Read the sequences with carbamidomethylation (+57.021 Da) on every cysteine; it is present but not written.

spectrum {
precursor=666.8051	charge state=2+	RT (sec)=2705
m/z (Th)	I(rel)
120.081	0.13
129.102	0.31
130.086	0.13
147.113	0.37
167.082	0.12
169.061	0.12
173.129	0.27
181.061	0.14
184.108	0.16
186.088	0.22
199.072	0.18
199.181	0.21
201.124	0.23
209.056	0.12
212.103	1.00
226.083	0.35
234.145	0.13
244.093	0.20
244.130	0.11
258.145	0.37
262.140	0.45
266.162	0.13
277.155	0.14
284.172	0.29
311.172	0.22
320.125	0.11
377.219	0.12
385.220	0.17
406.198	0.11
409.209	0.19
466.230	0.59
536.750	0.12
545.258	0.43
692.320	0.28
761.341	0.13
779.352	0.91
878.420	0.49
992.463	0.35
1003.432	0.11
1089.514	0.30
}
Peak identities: 147.11: y1 | 284.17: y2 | 385.22: y3 | 692.32: y5 | 779.35: y6 | 878.42: y7 | 992.46: y8 | 1089.51: y9 | 244.09: b2 | 129.10: y1-H2O | 130.09: y1-NH3 | 266.16: y2-H2O | 761.34: y6-H2O | 536.75: y9-NH3++ | 226.08: b2-H2O | 184.11: internal-NP-CO | 212.10: internal-NP | 311.17: internal-PNV | 120.08: imm. F
Ranked matches: {"ENPNVSFCTHK": "99%"}
Formula: C56H85N17O19S | Explained intensity: 58% | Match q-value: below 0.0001 | Protein: Pyridoxamine 5'-phosphate oxidase family protein (pdxH3, D5RBV9) | Location: 55-65 | Precursor neutral mass: 1331.596 Da | Residues whose order the peaks leave open: E1-N2, F7-C8

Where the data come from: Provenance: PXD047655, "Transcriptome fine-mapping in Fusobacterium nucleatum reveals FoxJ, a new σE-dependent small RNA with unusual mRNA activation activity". Taxonomy: Fusobacterium nucleatum subsp. nucleatum ATCC 23726. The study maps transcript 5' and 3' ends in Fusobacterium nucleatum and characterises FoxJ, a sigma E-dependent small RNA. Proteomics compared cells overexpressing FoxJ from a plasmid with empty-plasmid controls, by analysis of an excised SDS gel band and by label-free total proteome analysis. The digestion used trypsin. Mass spectrometer Orbitrap Fusion, fragmentation HCD.